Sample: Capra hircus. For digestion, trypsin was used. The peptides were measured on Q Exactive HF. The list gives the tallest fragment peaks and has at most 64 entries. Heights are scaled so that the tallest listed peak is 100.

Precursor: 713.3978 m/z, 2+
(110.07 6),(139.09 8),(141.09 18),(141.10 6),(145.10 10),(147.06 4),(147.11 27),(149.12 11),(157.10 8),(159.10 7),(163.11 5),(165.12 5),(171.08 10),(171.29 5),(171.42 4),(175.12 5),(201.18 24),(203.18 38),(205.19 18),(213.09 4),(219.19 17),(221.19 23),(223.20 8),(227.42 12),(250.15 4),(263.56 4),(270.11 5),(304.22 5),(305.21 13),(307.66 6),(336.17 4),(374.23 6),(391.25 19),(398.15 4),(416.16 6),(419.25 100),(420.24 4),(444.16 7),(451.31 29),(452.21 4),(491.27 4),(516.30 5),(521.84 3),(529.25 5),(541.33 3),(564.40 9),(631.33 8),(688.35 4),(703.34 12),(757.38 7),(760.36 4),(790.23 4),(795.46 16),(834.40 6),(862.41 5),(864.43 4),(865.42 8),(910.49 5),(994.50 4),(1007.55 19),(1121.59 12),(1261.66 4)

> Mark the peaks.
419.25 b1 | 451.31 y1 | 1007.55 y6 | 391.25 a1 | 795.46 y4 | 305.21 whole tag | 564.40 y2 | 631.33 b3 | 834.40 a5 | 910.49 y5 | 516.30 b2 | 862.41 b5 | 688.35 b4

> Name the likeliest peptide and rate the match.
(+304.21)-NPDGC(+71.04)LK(+304.21)
Match probability: 90%

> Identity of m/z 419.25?
Identity of m/z 419.25: b1 - the first residue (N), charge 1+.

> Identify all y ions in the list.
y1, y2, y4, y5 and y6.

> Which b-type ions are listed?
b1, b2, b3, b4 and b5.

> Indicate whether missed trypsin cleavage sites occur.
No.